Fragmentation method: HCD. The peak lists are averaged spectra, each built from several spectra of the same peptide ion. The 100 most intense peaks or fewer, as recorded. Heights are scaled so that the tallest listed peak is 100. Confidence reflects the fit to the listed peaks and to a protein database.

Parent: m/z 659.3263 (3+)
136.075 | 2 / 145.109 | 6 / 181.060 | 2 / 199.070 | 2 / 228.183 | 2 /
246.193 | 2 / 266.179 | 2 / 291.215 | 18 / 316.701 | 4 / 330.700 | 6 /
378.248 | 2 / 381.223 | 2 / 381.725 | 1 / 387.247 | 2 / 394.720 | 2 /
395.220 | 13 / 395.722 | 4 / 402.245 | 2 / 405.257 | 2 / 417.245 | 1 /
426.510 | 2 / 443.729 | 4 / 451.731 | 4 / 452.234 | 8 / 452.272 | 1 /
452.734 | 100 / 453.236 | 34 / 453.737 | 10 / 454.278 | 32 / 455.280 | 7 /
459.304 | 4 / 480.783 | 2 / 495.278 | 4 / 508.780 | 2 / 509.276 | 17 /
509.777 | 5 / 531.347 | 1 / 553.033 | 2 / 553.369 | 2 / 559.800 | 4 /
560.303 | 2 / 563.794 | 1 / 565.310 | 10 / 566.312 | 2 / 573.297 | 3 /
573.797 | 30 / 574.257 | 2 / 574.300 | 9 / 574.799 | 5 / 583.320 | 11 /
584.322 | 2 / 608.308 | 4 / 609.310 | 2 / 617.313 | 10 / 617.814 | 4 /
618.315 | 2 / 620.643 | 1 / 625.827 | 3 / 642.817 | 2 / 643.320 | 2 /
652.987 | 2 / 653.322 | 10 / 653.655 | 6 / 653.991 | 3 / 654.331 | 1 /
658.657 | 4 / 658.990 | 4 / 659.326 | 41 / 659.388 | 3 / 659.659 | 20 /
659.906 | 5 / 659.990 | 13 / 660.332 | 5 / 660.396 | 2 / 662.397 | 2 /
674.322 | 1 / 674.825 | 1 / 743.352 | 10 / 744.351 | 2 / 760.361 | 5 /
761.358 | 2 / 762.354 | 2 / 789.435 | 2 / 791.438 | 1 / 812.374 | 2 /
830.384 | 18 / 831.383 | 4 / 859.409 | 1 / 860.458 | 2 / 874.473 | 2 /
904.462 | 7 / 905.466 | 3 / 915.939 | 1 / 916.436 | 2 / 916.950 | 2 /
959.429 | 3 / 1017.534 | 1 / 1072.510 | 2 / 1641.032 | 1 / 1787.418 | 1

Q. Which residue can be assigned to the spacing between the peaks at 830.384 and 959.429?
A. gap=129.045; residue=glutamate (E); residue mass=129.043

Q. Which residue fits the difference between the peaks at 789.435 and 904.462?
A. For a gap of 115.027, the match is aspartate (D), with residue mass 115.027.

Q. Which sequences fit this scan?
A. {"[+144.1021]-NK[+144.1021]EEDLESC[+57.0215]EYK[+144.1021]": "almost certain"}

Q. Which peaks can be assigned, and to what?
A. 136.075 -> Imm-Y, 145.109 -> cleaved tag, 266.179 -> b2++, 291.215 -> y1, 330.700 -> b3++, 395.220 -> b4++, 395.722 -> b4++ M+1, 402.245 -> int K[+144.1021]E, 443.729 -> b5-H2O++, 452.734 -> b5++, 453.236 -> b5++ M+1, 453.737 -> b5++ M+2, 454.278 -> y2, 455.280 -> y2 M+1, 509.276 -> b6++, 509.777 -> b6++ M+1, 531.347 -> b2, 565.310 -> y3-H2O, 566.312 -> y3-H2O M+1, 573.797 -> b7++, 574.300 -> b7++ M+1, 574.799 -> b7++ M+2, 583.320 -> y3, 584.322 -> y3 M+1, 608.308 -> b8-H2O++, 617.313 -> b8++, 617.814 -> b8++ M+1, 618.315 -> b8++ M+2, 653.322 -> precursor-H2O+++, 653.655 -> precursor-H2O+++ M+1, 653.991 -> precursor-H2O+++ M+2, 654.331 -> precursor-H2O+++ M+3, 659.326 -> precursor+++, 659.659 -> precursor+++ M+1, 659.990 -> precursor+++ M+2, 660.332 -> precursor+++ M+3, 743.352 -> y4, 744.351 -> y4 M+1, 789.435 -> b4, 812.374 -> y5-H2O, 830.384 -> y5, 831.383 -> y5 M+1, 859.409 -> y11++, 904.462 -> b5, 905.466 -> b5 M+1, 959.429 -> y6, 1072.510 -> y7